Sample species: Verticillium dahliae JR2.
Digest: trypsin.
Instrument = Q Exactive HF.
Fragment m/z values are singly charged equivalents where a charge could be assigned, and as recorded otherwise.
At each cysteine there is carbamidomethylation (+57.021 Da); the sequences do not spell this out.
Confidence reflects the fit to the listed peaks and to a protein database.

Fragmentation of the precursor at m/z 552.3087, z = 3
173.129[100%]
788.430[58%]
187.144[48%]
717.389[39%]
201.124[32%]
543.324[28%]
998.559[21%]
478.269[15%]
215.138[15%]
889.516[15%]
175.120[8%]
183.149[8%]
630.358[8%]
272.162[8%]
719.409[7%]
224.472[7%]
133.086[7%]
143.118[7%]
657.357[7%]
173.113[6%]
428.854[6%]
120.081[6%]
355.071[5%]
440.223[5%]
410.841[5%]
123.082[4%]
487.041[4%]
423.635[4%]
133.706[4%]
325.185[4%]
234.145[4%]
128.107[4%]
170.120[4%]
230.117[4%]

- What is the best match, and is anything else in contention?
  SILGATNPLASSPGTIR [0.99]

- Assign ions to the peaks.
  y_1 +R = 175.120 | y_5++ = 272.162 | y_6 +S = 630.358 | y_7 +S = 717.389 | y_8 +A = 788.430 | y_10 +PL = 998.559 | b_2 +SI = 201.124 | b_6 = 543.324 | b_7 +N = 657.357 | a_2 = 173.129 | int TI-CO = 187.144 | int TI = 215.138

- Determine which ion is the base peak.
  That's a_2 at m/z 173.129, in other words the first 2 residues (SI), charge 1+, minus CO.

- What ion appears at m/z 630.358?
  m/z 630.358 = y_6; the last 6 residues (SPGTIR), charge 1+.

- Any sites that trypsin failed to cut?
  No missed cleavages.